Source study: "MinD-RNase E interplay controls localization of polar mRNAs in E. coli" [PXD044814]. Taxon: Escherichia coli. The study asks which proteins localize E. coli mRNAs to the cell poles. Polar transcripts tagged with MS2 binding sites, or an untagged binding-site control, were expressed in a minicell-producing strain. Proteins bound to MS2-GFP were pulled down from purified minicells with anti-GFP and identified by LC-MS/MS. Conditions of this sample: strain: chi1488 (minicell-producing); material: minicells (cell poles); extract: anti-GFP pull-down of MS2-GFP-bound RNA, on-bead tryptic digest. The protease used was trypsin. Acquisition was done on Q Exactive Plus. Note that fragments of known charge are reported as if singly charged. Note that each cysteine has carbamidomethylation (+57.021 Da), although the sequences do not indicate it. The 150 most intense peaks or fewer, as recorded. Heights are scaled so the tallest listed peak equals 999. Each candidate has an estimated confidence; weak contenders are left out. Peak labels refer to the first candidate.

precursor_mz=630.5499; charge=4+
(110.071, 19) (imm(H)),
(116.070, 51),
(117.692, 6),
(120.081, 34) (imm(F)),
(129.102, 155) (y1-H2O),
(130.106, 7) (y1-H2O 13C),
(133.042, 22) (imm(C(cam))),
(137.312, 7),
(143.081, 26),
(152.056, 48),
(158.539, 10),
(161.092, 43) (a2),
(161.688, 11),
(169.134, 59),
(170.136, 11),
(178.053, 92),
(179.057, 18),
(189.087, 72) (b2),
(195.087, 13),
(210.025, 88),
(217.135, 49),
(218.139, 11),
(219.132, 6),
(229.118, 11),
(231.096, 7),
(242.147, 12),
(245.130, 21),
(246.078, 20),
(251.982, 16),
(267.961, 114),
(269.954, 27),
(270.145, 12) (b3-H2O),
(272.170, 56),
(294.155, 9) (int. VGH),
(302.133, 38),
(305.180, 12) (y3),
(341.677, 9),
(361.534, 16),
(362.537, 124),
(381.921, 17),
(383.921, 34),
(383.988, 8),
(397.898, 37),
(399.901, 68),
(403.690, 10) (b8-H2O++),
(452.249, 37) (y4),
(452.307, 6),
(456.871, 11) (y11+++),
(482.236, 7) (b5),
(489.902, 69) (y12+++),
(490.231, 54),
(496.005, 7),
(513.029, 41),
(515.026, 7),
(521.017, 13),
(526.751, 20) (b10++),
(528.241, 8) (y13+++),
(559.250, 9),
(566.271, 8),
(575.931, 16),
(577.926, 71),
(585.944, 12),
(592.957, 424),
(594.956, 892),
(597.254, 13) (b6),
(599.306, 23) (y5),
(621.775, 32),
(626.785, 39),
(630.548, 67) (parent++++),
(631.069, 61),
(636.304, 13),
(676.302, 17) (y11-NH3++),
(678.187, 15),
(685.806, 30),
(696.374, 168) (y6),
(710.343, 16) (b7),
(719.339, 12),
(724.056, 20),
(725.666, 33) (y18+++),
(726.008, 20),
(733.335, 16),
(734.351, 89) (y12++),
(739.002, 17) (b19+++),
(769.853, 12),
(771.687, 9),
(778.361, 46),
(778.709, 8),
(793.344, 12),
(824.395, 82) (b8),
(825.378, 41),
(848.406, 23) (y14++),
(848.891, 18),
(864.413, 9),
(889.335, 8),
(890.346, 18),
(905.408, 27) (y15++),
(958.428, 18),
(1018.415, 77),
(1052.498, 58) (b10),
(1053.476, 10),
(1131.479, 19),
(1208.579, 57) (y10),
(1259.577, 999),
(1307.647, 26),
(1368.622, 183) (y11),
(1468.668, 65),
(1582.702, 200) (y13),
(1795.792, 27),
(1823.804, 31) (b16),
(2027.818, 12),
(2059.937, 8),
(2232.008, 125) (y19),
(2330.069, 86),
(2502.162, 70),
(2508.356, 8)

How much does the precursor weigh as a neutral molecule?
The value is 2518.170 Da, the product of (m/z − 1.00728) and 4.

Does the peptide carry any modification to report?
No, none to report.

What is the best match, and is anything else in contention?
STVGHDLNLDVCSKCHPFFTGK (prob. 0.99)

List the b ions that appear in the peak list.
b2, b5, b6, b7, b8, b10, b16 and b19.

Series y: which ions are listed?
y3, y4, y5, y6, y10, y11, y12, y13, y14, y15, y18 and y19.

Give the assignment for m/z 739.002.
Peak at m/z 739.002, assigned b19+++: the first 19 residues (STVGHDLNLDVCSKCHPFF), charge 3+.

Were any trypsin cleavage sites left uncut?
The sequence shows 1: after K14.